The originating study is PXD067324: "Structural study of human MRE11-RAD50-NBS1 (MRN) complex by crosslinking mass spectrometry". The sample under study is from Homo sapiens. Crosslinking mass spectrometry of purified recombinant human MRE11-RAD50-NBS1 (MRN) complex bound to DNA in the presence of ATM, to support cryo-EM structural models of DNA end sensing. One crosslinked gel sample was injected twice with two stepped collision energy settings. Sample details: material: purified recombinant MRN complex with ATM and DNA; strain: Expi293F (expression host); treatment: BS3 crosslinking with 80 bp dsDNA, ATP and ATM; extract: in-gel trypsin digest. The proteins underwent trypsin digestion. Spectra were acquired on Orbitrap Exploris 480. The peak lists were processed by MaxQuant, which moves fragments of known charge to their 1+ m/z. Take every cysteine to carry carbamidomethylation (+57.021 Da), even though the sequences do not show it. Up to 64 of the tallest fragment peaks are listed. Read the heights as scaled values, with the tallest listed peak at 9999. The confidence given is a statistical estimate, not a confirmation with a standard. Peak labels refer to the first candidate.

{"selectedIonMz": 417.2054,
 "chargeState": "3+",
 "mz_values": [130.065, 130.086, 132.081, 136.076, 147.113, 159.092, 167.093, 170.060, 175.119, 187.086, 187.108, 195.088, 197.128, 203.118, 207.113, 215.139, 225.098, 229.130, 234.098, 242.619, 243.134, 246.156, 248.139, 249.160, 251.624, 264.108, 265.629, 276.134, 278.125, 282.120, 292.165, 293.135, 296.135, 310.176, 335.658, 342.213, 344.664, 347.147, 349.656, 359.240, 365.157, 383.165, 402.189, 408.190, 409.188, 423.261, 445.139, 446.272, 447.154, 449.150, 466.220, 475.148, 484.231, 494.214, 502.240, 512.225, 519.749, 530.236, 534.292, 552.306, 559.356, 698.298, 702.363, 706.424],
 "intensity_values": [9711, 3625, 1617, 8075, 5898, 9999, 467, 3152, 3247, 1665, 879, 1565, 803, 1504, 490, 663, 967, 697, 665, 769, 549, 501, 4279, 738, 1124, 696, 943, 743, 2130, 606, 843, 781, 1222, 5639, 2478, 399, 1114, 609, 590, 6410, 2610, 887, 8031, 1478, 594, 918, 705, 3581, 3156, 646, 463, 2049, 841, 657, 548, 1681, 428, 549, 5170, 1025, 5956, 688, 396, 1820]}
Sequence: not identified